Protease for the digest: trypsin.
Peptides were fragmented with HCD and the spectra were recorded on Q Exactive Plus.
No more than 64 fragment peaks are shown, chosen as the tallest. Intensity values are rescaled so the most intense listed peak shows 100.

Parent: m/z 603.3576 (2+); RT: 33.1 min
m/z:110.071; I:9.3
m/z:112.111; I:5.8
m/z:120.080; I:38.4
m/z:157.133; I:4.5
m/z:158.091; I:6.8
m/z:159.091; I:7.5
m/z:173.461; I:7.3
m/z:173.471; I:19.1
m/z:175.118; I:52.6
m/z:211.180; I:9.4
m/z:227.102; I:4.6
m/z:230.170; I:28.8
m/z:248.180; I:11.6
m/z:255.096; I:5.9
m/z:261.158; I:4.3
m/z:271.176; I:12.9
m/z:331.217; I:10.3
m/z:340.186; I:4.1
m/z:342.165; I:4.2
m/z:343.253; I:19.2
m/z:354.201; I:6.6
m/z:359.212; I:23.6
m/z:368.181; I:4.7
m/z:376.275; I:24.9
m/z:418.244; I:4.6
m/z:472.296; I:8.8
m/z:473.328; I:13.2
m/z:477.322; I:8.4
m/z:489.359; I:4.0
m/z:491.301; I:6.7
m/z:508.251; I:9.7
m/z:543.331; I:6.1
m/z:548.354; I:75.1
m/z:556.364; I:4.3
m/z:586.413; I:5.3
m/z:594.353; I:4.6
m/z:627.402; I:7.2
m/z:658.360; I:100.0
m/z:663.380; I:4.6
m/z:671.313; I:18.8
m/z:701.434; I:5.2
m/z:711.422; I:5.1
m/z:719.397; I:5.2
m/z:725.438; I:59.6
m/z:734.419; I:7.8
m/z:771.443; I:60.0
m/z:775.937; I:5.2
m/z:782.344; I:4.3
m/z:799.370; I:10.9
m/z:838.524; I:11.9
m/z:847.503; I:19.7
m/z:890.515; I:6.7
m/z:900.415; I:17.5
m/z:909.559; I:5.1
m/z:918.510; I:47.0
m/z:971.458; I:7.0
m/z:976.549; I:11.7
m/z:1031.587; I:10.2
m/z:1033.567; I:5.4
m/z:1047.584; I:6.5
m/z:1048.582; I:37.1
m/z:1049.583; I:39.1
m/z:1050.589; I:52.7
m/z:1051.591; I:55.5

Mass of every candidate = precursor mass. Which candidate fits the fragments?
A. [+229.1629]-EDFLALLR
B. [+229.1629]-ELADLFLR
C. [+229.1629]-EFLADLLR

Result: B, [+229.1629]-ELADLFLR. Per candidate, the matched b and y ions number 5 for A, 12 for B and 5 for C.

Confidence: 99%
Annotated peaks: immonium F (120.080) | y1-NH3 (158.091) | y1 (175.118) | tag ion (230.170) | internal LF (261.158) | y2-NH3 (271.176) | a1 (331.217) | b1 (359.212) | y3-NH3 (418.244) | b2 (472.296) | b3 (543.331) | y4 (548.354) | prec-H2O^2 (594.353) | b4 (658.360) | y5 (663.380) | y6 (734.419) | b5 (771.443) | y7 (847.503) | a6 (890.515) | b6 (918.510) | b7 (1031.587)